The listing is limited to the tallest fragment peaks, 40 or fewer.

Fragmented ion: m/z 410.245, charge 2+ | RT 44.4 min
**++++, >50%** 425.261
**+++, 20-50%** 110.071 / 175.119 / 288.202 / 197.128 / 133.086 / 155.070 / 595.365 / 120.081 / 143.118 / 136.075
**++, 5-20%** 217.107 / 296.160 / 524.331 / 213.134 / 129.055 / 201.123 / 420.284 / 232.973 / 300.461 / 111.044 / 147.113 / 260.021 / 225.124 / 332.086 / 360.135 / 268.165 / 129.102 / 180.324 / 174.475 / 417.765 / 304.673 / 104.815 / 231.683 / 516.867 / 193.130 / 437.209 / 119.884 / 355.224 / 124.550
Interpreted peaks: [(175.119, "y(1) +R"), (288.202, "y(2) +L"), (425.261, "y(3) +H"), (524.331, "y(4) +V"), (595.365, "y(5) +A"), (225.124, "b(2) +[Gln->pyro-Glu]-QL"), (296.160, "b(3) +A"), (197.128, "a(2)"), (268.165, "a(3)"), (110.071, "immonium H")]
Best candidate: [Gln->pyro-Glu]-QLAVHLR [0.99]
Formula: C37H62N12O9
Calculated monoisotopic mass: 818.4763 Da
Explained intensity: 49%
Cleavages seen: 5 of 6
Protein match: Nucleolar complex protein 2 homolog (Noc2l, Q9WV70)
Stretches of unproven order: Q1-L2

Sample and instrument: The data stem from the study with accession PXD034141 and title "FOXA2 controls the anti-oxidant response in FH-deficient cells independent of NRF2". The sample was prepared from Mus musculus. Sample conditions: strain: Fh1-/- clone 1 cell line; material: cells; genotype: Fh1 knockout; time: 48 hours culture; extract: RIME immunoprecipitation, on-bead tryptic digest. Digestion of the proteins employed trypsin. Note that the data were acquired on Q Exactive HF with HCD fragmentation.